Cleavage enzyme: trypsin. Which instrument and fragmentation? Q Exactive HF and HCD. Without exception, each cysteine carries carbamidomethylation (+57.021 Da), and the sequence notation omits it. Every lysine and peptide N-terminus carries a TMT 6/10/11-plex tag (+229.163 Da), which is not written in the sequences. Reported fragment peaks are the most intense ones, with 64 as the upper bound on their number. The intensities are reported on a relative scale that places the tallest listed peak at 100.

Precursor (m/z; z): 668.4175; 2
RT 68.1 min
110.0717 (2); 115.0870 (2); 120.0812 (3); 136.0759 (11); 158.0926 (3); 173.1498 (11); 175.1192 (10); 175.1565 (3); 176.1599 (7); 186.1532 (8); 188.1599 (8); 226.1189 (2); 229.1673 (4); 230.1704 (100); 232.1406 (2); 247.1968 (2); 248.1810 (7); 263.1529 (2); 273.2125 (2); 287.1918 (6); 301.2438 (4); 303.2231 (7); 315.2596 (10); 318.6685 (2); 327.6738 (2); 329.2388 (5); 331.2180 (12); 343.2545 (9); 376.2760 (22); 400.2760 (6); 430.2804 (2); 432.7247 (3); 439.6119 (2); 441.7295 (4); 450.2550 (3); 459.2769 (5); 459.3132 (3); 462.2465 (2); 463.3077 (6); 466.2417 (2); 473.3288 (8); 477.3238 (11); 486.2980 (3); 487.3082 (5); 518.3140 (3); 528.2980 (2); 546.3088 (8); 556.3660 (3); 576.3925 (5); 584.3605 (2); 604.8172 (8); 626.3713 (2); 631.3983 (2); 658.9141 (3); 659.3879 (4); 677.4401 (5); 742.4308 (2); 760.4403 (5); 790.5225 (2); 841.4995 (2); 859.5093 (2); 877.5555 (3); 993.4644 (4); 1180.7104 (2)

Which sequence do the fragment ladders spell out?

With a charge of 2+, the precursor at m/z 668.4175 amounts to 1334.820 Da as a neutral molecule.

Series: y; read from: C-terminus; start: water plus a proton (19.018):
y1 376.2760: +357.2582 = K(+229.16)
y2 477.3238: +101.0478 = T
y3 576.3925: +99.0687 = V
y4 677.4401: +101.0476 = T
y5 790.5225: +113.0824 = L/I
y6 877.5555: +87.0330 = S
Intact peptide (MH+) less the final y ion: 458.27 = possibly Q + T, after taking off the terminal +229.16 (order not shown)

Take a proton (1.007) as the start and read the b series from the N-terminus:
b1 331.2180: +330.2107 = T with the terminal +229.16
b2 459.2769: +128.0589 = Q
b3 546.3088: +87.0319 = S
b4 659.3879: +113.0791 = L/I
b5 760.4403: +101.0524 = T
b6 859.5093: +99.0690 = V
The gap from the last b ion to the whole peptide (MH+, less water) is 458.31, which corresponds to possibly K(+229.16) + T (order not shown)

TQSLTVTK, calculated mass 1334.818 Da, is the peptide that was matched. These steps cannot tell L from I.

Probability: 99%
Peak assignments:
230.1704: intact tag
303.2231: a1
331.2180: b1
376.2760: y1
430.2804: y6-18(2+)
459.2769: b2
459.3132: y2-18
477.3238: y2
518.3140: a3
528.2980: b3-18
546.3088: b3
576.3925: y3
631.3983: a4
659.3879: b4
677.4401: y4
742.4308: b5-18
760.4403: b5
790.5225: y5
841.4995: b6-18
859.5093: b6
877.5555: y6